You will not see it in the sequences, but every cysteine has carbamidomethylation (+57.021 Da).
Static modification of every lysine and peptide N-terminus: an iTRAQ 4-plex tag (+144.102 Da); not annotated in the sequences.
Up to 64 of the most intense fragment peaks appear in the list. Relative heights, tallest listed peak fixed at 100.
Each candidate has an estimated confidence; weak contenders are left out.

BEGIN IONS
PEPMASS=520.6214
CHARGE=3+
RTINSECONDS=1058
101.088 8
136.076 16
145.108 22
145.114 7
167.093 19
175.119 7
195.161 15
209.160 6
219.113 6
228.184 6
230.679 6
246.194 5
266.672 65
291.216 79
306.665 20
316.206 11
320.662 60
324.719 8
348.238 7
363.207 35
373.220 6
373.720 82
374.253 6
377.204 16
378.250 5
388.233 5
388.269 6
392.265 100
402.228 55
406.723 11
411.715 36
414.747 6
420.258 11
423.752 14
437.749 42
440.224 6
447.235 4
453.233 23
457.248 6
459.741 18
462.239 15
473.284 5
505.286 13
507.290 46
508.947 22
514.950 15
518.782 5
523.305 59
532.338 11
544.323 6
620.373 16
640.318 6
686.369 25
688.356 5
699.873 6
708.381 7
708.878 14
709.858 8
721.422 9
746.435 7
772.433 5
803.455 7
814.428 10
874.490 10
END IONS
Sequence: KDVDGAYMTK (prob. 99%)
Modifications: only the fixed ones
Formula: C60[13C]9H114N15[15N]3O20S
Calculated monoisotopic mass: 1558.8390 Da
Share of listed intensity explained: 51%
From protein: Keratin, type II cytoskeletal 1 (KRT1, P04264)
Location: 289-298
Organism: Homo sapiens
Observed mass: 1558.842 Da
Order taken from the database: none
Fragment annotation:
136.076 → imm. Y
209.160 → b1++
266.672 → b2++
291.216 → y1
316.206 → b3++
373.720 → b4++
374.253 → y2-H2O
392.265 → y2
402.228 → b5++
437.749 → b6++
514.950 → precursor-NH3+++
523.305 → y3
532.338 → b2
686.369 → y4
746.435 → b4
803.455 → b5
814.428 → y6
874.490 → b6

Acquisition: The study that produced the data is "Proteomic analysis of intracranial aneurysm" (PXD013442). Taxon: Homo sapiens. Conditions of this sample: material: brain vessel tissue; groups in itraq mix: control and three intracranial aneurysm subgroups (pooled). Digestion protease: trypsin. The measurements used LTQ Orbitrap as the mass spectrometer and HCD for fragmentation.